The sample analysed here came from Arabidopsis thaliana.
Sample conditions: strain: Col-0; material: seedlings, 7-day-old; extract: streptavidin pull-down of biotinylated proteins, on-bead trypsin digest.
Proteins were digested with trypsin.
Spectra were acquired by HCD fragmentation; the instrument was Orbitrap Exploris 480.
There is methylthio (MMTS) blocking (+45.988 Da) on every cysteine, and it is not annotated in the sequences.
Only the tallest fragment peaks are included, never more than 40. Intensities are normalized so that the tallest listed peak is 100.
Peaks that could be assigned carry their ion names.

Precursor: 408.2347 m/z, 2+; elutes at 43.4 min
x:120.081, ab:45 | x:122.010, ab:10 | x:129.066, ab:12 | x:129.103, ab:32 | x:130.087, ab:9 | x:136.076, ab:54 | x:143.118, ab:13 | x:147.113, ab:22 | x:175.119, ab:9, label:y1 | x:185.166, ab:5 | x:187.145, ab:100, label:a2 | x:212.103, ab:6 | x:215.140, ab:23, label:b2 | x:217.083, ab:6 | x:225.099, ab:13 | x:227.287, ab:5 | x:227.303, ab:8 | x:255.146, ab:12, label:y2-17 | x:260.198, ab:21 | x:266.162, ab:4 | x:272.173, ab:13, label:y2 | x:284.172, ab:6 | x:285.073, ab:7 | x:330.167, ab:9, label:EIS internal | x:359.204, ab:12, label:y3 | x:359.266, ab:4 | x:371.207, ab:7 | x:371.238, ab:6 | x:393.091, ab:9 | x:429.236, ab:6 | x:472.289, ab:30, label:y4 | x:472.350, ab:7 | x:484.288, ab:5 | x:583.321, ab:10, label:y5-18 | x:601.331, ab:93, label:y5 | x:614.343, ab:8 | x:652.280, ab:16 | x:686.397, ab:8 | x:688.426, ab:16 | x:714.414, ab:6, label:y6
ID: TLEISPR
Est. probability: 0.99
Chemical formula: C35H62N10O12
Calculated mass: 814.4549 Da
Error: -0.0 ppm
Explained intensity: 46%
Bonds covered: 6 of 6
Source protein: Dihydroneopterin aldolase 2 (FOLB2, Q9FM54)
Position in protein: 91-97
Protein's organism: Arabidopsis thaliana
Neutral mass: 814.455 Da